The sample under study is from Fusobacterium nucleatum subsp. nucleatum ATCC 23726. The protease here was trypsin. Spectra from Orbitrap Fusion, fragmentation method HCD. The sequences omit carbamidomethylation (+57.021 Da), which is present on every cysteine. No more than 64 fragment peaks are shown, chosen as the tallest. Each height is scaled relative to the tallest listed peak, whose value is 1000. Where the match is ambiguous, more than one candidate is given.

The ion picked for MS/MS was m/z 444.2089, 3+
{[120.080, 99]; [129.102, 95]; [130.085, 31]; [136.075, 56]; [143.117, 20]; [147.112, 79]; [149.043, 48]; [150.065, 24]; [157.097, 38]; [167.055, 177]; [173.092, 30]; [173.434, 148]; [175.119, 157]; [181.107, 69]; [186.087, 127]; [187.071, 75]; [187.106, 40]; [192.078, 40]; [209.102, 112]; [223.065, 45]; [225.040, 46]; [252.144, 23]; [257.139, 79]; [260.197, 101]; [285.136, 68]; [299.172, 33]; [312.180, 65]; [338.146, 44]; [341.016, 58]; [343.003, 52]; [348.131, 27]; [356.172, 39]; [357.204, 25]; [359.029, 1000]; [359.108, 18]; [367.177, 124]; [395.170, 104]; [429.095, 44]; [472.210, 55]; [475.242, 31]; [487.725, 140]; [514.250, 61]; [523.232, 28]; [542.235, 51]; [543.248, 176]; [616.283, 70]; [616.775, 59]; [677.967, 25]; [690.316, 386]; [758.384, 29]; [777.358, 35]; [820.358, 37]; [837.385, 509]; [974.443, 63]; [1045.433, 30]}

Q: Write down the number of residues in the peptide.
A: It contains 11 residues.

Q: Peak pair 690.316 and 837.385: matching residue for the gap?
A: The spacing of 147.069 matches phenylalanine (F), whose residue mass is 147.068.

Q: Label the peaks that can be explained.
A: immonium F 120.080, a2 129.102, b2 157.097, y1 175.119, y2 312.180, int(EAH) 338.146, int(AHF) 356.172, int(GEAH) 395.170, y3 472.210, y7++ 487.725, y4 543.248, y10++ 616.283, y5 690.316, y6-NH3 820.358, y6 837.385, y7 974.443

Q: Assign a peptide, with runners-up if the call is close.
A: VGEAHFFACHR (99%)

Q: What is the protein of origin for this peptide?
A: ABC transporter, ATP-binding protein (oppF4, D5RBU9), residues 304 to 314.